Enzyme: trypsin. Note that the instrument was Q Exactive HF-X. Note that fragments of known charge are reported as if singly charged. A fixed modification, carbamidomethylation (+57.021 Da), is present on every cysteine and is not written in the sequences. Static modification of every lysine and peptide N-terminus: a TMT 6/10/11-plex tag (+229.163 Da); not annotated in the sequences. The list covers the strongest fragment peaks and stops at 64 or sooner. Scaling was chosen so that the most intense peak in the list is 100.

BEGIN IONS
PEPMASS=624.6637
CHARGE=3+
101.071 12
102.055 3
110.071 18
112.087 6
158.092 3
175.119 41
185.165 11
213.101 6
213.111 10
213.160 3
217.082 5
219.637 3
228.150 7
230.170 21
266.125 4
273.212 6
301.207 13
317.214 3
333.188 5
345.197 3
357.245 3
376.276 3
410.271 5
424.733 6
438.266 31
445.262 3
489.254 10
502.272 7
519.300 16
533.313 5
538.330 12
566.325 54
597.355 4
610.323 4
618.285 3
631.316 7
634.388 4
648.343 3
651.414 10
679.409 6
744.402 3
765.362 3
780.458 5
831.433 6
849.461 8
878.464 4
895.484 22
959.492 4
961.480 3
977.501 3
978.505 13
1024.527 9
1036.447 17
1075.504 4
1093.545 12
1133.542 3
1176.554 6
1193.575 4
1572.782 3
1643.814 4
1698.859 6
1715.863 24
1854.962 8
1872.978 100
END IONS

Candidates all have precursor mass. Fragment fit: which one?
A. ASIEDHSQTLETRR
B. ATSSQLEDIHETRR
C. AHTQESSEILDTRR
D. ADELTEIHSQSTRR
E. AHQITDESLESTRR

AHQITDESLESTRR, candidate E.

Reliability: high, 99%
Fragment annotation: y1 175.119, y4 519.300, y5 648.343, y7^2 424.733, y8 977.501, y8^2 489.254, y10 1193.575, b1 301.207, b2 438.266, b2^2 219.637, b3 566.325, b4 679.409, b5 780.458, b6 895.484, b7 1024.527, y1-NH3 158.092, y4-NH3 502.272, y5-NH3 631.316, y6-NH3 744.402, y7-NH3 831.433, y8-H2O 959.492, y9-NH3 1075.504, y10-NH3 1176.554, b6-NH3 878.464, b8-H2O 1093.545, a1 273.212, a2 410.271, a3 538.330, a4 651.414, int(TD) 217.082, int(HQ) 266.125, imm. Q 101.071, imm. E 102.055, imm. H 110.071, imm. R-NH3 112.087, tag ion 230.170